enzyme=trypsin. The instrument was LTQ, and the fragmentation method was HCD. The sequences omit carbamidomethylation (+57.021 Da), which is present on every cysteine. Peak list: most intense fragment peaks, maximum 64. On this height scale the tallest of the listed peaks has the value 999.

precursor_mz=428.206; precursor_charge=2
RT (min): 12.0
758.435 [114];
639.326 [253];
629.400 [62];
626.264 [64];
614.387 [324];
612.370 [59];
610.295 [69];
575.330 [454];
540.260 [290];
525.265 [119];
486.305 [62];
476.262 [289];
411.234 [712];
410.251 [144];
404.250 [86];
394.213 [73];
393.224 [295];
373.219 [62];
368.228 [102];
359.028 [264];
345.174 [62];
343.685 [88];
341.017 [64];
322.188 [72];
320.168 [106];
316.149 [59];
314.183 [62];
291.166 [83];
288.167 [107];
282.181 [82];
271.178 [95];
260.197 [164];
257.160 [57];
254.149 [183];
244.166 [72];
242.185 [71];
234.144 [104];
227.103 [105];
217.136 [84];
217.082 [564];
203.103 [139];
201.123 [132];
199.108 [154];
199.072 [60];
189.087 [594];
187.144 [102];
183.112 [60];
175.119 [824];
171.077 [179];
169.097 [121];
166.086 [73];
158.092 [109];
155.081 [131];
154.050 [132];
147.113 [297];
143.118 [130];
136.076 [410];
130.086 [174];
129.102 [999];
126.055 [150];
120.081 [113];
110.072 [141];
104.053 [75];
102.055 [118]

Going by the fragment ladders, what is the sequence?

Precursor m/z 428.206 at 2+ works out to 854.397 Da neutral mass.

y ions read from the C-terminal end; the starting point is water plus a proton (19.018):
y1 175.119: +156.101 = R
y2 322.188: +147.069 = F
y3 393.224: +71.036 = A
y4 540.260: +147.036 = M(+15.99)
y5 639.326: +99.066 = V
Last y ion to whole peptide (MH+): 216.08 = a gap that could be D + T, or E + S

b ions in order from the N-terminus, measured from a proton (1.007):
b2 217.082: +216.075 = a gap that could be D + T, or E + S
b3 316.149: +99.067 = V

Together the steps give <216.075>VM(ox)AFR, with each open stretch written as its mass.

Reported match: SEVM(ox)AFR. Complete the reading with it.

- SE: calculated 216.075, observed 216.075
Whole peptide: calculated 854.396 Da, measured 854.397.

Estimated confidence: very strong
Ion assignments:
- 175.119: y1+
- 189.087: a2+
- 217.082: b2+
- 575.330: y5-CH4SO+
- 393.224: y3+
- 540.260: y4+
- 476.262: y4-CH4SO+
- 639.326: y5+
- 102.055: immonium E
- 120.081: immonium F
- 158.092: y1-NH3+
- 288.167: y5-CH4SO++
- 320.168: y5++
- 104.053: immonium M
- 322.188: y2+
- 199.072: b2-H2O+
- 316.149: b3+